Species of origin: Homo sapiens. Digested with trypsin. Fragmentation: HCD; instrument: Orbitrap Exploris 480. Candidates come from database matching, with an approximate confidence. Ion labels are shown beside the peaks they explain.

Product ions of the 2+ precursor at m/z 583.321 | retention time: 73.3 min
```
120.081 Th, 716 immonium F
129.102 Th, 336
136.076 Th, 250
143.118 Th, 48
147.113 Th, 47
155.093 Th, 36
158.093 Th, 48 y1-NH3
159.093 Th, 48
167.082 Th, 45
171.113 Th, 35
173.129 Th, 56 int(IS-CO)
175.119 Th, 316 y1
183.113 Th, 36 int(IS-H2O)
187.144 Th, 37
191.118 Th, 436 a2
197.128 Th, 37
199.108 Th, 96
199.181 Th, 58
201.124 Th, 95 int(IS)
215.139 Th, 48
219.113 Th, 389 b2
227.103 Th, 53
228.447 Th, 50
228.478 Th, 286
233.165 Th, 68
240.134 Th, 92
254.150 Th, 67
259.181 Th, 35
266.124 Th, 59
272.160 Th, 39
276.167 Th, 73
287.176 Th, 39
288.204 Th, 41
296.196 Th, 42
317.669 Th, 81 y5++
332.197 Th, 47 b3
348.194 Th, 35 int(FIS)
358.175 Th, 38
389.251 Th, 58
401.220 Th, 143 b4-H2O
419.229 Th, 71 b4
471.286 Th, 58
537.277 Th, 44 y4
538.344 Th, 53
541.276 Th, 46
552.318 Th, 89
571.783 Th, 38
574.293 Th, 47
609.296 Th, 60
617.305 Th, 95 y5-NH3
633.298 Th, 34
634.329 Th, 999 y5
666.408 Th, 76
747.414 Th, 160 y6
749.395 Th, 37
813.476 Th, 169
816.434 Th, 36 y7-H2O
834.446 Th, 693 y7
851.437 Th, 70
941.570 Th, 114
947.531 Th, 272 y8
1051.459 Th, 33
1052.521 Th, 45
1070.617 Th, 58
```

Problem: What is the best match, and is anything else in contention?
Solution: AFISLPSFQR
Probability: 99%
Competing matches: none found

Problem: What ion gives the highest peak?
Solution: Ion y5 is the peak at m/z 634.329: the last 5 residues (PSFQR), charge 1+.